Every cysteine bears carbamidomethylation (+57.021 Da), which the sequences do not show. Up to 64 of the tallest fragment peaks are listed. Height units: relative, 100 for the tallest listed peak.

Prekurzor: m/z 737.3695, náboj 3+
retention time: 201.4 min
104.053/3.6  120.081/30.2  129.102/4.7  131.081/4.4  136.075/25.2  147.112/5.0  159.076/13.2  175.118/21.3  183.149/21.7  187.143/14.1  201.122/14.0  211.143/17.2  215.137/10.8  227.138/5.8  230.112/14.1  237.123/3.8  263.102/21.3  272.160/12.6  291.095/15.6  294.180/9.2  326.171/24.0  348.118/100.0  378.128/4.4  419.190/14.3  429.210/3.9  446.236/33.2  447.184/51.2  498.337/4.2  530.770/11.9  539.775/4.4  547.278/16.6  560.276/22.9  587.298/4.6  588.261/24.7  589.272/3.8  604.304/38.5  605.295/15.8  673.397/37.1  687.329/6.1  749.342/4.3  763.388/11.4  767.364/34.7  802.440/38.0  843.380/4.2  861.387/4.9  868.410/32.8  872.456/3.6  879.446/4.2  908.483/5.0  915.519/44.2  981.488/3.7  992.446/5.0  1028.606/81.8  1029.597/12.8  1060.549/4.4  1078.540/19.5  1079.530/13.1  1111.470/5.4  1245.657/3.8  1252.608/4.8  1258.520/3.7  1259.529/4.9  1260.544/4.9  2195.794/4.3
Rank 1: SAIPLDFDVSSPLTYGTPSSR
Confidence: 99%
Alternative assignments: nothing close
Molecular formula: C98H152N24O34 | Monoisotopic mass: 2209.0903 Da | Error: -1.6 ppm | Matched intensity: 37% | Protein: DNA replication licensing factor MCM4 (MCM4, P33991) | Position in protein: 78-98 | Observed mass: 2209.087 Da | Order taken from the database: S1-A2, P4-V9, P18-S20
Peak annotations: 120.081: immonium F; 131.081: a2; 136.075: immonium Y; 159.076: b2; 175.118: y1; 272.160: b3; 326.171: int(PLD); 378.128: int(DFD); 419.190: int(YGTP); 429.210: y4-NH3; 446.236: y4; 530.770: y10-H2O 2+; 539.775: y10 2+; 547.278: y5; 588.261: int(PLDFD); 604.304: y6; 687.329: int(PLDFDV); 749.342: y7-H2O; 767.364: y7; 868.410: y8; 981.488: y9; 1060.549: y10-H2O; 1078.540: y10; 1252.608: y12

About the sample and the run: Taxonomy: Homo sapiens. Recorded for this sample: material: colorectal tissue, microdissected cells (FFPE); clinical group: cancer. Note that fragmentation was by HCD.